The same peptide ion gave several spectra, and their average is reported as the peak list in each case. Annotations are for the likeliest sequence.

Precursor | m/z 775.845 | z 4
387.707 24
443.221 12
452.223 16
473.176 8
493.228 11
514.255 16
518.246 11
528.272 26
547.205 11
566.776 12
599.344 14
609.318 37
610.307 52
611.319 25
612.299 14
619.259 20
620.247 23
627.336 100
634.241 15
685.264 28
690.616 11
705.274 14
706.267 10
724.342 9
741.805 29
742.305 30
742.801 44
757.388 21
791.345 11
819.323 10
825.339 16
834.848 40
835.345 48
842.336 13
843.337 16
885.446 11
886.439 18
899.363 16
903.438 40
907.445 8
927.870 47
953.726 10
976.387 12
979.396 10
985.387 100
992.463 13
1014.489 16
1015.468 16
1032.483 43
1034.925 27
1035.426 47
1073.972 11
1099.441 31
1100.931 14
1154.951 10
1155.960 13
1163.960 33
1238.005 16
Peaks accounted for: 627.336 [b6], 985.387 [y16^2], 610.307 [b6-NH3], 835.345 [y13^2 isotope], 1035.426 [y17^2 isotope], 927.870 [y15^2], 742.801 [y12^2 2nd isotope], 1032.483 [b9], 834.848 [y13^2], 903.438 [b8], 609.318 [b6-H2O], 1163.960 [y19^2], 1099.441 [y18^2], 742.305 [y12^2 isotope], 741.805 [y12^2], 685.264 [y11^2], 1034.925 [y17^2], 528.272 [b5], 611.319 [b6-NH3 isotope], 757.388 [b7-NH3], 1015.468 [b9-NH3], 899.363 [y14^2], 825.339 [y20^3], 1014.489 [b9-H2O], 634.241 [y5], 599.344 [a6], 705.274 [y6], 842.336 [y7], 976.387 [y16-H2O^2], 885.446 [b8-H2O], 547.205 [y4], 1154.951 [y19-H2O^2], 953.726 [y24^3], 979.396 [y8], 706.267 [y6 isotope], 473.176 [internal EEVD]
Candidate sequences: {"QLATNVFEEVDGEWLMC[Carbamidomethyl]VHHASHFDE": 0.99}
Modified residues: carbamidomethylation on C17
Chemical formula: C136H194N36O44S2
Intensity explained: 77%
Backbone bonds with an ion: 17 of 25
Residues whose order the peaks leave open: Q1-L2, A3-N5, M16-V18, H23-E26

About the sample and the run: Sample from Zea mays. Fragmented by CID.